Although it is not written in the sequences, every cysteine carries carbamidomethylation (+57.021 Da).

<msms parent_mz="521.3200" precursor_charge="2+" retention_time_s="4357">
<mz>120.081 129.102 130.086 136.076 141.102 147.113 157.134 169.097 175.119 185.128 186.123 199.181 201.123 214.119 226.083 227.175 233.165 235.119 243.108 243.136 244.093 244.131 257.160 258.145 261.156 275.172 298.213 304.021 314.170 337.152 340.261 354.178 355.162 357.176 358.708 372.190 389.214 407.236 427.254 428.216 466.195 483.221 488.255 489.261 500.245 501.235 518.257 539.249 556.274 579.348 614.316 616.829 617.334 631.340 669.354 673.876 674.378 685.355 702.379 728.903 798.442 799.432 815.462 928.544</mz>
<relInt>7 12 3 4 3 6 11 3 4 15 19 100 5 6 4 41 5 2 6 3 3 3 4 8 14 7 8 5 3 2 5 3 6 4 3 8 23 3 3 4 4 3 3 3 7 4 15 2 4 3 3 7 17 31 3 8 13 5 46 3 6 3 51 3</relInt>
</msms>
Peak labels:
147.11  y1+
275.17  y2+
389.21  y3+
518.26  y4+
631.34  y5+
702.38  y6+
815.46  y7+
928.54  y8+
227.18  b2+
340.26  b3+
129.10  y1-H2O+
130.09  y1-NH3+
257.16  y2-H2O+
258.15  y2-NH3+
372.19  y3-NH3+
500.25  y4-H2O+
501.24  y4-NH3+
614.32  y5-NH3+
685.36  y6-NH3+
798.44  y7-NH3+
199.18  a2+
157.13  internal IA-CO
185.13  internal IA
226.08  internal EN-H2O
243.11  internal NQ
243.14  internal LE
244.09  internal EN
298.21  internal IIA
314.17  internal ALE
357.18  internal LEN
427.25  internal IALE
428.22  internal ALEN
Best hit: LIIALENQK
Match probability: 0.99
Competing matches: none in contention
Modifications: none
Formula: C47H84N12O14
Precursor error: +2.4 ppm
Matched intensity: 72%
Bond coverage: 8 of 8
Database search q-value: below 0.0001

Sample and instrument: Organism: Helicobacter cinaedi CCUG 18818 = ATCC BAA-847. Sample details: strain: ATCC BAA-847. Protease for the digest: trypsin. Acquisition instrument: Q Exactive HF.